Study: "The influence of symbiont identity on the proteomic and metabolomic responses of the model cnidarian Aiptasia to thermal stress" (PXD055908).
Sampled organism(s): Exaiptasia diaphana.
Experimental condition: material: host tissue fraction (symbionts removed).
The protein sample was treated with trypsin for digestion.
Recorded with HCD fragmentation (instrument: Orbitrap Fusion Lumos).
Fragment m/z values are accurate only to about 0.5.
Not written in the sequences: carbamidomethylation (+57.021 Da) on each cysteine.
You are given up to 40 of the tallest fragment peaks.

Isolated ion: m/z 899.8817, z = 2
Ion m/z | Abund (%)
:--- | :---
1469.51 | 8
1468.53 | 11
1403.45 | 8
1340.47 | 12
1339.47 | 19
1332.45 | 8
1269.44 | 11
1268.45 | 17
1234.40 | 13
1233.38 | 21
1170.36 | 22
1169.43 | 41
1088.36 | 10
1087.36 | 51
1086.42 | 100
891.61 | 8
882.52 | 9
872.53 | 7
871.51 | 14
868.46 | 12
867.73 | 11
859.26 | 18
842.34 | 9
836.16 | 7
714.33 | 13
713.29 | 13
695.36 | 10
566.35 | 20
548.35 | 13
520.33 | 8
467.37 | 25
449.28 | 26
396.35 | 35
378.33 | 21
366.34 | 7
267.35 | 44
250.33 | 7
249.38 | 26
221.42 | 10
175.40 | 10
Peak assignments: y1 at 175.40, b2-H2O at 249.38, b2 at 267.35, b3-H2O at 378.33, b3 at 396.35, b4-H2O or y3-H2O at 449.28, y3 or b4 at 467.37, b5-H2O at 548.35, b5 at 566.35, b6-H2O at 695.36, b6 at 713.29, y5 at 714.33, y6 at 842.34, y8 at 1086.42, y8 M+1 at 1087.36, y9 at 1233.38, y9 M+1 at 1234.40, y11 at 1403.45
First choice: EHEAVM(ox)PFQCSYER
Match probability: 99%
PTMs: oxidation on M6
Error: +2.1 ppm
Matched intensity: 62%
Bond coverage: 7 of 13
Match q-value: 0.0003
Neutral mass: 1797.749 Da
Residues whose order the peaks leave open: E1-H2, A4-V5, P7-F8, C10-E13